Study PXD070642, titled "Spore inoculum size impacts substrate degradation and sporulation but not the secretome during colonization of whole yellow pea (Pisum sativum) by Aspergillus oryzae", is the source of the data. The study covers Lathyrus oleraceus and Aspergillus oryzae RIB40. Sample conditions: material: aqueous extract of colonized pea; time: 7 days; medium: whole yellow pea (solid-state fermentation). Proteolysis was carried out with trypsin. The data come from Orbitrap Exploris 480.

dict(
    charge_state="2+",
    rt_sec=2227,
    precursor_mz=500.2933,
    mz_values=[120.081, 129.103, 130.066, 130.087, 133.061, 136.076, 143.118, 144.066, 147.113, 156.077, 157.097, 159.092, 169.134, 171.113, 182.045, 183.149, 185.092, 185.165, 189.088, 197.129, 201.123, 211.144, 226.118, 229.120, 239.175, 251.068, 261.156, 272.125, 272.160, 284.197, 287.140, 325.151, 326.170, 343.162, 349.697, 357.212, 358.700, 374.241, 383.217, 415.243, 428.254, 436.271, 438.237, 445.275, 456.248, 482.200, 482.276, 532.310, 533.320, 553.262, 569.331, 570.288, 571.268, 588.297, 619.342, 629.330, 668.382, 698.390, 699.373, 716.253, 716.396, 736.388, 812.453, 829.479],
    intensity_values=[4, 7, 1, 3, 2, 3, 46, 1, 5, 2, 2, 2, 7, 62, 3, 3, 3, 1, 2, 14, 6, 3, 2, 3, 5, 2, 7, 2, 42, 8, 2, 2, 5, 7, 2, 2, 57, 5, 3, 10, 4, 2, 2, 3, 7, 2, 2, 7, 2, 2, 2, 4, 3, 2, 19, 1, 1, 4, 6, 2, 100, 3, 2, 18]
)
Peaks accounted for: 147.113 = y1 +K; 261.156 = y2 +N; 374.241 = y3 +L; 445.275 = y4 +A; 532.310 = y5 +S; 619.342 = y6 +S; 716.396 = y7 +P; 358.700 = y7 2+; 829.479 = y8 +L; 415.243 = y8 2+; 171.113 = b2 +AV; 284.197 = b3 +L; 129.103 = y1-H2O; 130.087 = y1-NH3; 357.212 = y3-NH3; 428.254 = y4-NH3; 698.390 = y7-H2O; 699.373 = y7-NH3; 349.697 = y7-H2O 2+; 812.453 = y8-NH3; 143.118 = a2; 157.097 = internal PS-CO; 183.149 = internal LP-CO; 185.092 = internal PS; 211.144 = internal LP; 272.125 = internal PSS; 272.160 = internal SAL; 343.162 = internal PSSA; 456.248 = internal PSSAL; 570.288 = internal PSSALN
Matches:
#1 AVLPSSALNK | confident, 99%
PTMs: none | Molecular formula: C44H78N12O14 | Theoretical neutral mass: 998.5760 Da | Precursor error: -4.0 ppm | Backbone bonds with an ion: 8 of 9 | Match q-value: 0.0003 | Protein: Endo-chitosanase C (csnC, Q2U5P1) | Species: Aspergillus oryzae | Stretches of unproven order: A1-V2